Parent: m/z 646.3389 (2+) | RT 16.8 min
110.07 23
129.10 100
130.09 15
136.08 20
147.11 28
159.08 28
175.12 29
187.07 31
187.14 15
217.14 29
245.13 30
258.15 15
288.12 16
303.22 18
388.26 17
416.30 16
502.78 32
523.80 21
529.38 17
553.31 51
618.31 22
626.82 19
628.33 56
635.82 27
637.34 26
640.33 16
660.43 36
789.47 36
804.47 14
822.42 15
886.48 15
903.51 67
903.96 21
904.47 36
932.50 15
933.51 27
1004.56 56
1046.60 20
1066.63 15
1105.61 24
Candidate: DATTNEMLIKR
Conf.: near certain, 99%
Formula: C53H94N16O19S
Calculated mass: 1290.6602 Da
Precursor error: +2.4 ppm
Share of listed intensity explained: 50%
Source protein: Archaeal Rqc2 homolog aRqcH (rqcH, Q6LYG3)
Residues: 500-510
Protein's organism: Methanococcus maripaludis
Observed mass: 1290.663 Da
Marked peaks: 159.08: a_2, 175.12: y_1, 187.07: b_2, 217.14: int ML-CO, 245.13: int ML, 288.12: b_3, 303.22: y_2, 416.30: y_3, 502.78: y_8 2+, 529.38: y_4, 553.31: y_9 2+, 637.34: precursor-H2O 2+, 660.43: y_5, 789.47: y_6, 886.48: y_7-NH3, 903.51: y_7, 1004.56: y_8, 1105.61: y_9

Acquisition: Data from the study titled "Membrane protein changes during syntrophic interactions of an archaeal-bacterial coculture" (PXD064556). The study covers Nitratidesulfovibrio vulgaris str. Hildenborough and Methanococcus maripaludis S2. enzyme=trypsin. Which instrument and fragmentation? Orbitrap Exploris 480 and HCD.